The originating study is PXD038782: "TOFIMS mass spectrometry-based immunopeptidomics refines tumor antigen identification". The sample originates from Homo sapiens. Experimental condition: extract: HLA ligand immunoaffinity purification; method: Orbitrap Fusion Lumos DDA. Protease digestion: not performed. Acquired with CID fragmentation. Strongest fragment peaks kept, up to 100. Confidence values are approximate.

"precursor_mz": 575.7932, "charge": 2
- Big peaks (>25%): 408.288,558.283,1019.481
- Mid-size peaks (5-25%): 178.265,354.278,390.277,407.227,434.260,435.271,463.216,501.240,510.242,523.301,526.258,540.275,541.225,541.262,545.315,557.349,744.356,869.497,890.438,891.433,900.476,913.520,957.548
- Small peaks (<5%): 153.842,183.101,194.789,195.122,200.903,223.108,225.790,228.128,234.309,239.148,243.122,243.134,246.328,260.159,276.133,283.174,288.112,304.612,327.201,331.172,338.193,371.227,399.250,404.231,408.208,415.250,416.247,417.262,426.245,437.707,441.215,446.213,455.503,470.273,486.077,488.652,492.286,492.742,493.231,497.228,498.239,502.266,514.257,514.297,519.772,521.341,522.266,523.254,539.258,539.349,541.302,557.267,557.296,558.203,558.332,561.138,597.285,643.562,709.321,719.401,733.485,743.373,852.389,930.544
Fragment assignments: 1019.481 is b8, 744.356 is b6, 891.433 is b7, 890.438 is y7-H2O, 407.227 is y3, 243.134 is b2, 597.285 is b5, 260.159 is y2
Proposed peptide: ELPEQFFQL
How sure: moderate
Precursor neutral mass: 1149.572 Da